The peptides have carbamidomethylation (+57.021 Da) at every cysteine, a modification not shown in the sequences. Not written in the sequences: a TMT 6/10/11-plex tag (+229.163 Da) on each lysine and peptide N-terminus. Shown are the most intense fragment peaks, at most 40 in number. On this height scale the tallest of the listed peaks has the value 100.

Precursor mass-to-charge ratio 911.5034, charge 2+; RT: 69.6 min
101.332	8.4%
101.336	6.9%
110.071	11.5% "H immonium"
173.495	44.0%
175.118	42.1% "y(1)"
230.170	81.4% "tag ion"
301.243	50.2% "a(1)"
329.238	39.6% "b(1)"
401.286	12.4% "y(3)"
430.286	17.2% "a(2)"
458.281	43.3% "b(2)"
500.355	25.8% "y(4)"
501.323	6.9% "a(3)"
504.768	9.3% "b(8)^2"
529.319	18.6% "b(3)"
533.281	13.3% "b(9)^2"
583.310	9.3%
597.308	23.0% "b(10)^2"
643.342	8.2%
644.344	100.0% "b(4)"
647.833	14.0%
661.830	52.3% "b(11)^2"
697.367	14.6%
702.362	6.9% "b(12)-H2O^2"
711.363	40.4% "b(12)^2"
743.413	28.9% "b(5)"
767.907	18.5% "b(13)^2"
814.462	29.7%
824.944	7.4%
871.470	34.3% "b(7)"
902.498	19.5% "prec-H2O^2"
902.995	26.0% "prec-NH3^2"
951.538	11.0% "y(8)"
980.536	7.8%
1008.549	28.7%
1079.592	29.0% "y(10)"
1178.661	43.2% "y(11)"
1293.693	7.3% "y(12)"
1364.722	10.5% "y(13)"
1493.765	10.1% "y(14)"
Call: VEADVAGHGQEVLIR (0.99)
Modifications: only the fixed ones
Chemical formula: C76[13C]4H133N22[15N]O25
Precursor mass error: -1.4 ppm
Intensity explained: 82%
Backbone bonds with an ion: 13 of 14
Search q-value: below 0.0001
Measured neutral mass: 1820.992 Da
Order not shown by the fragments: A6-G7

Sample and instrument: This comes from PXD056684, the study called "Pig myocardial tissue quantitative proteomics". This sample is of Sus scrofa domesticus origin. The sample: strain: Large White; material: myocardial tissue. Protein cleavage by trypsin. For these measurements the instrument was Orbitrap Fusion and fragmentation was done by HCD.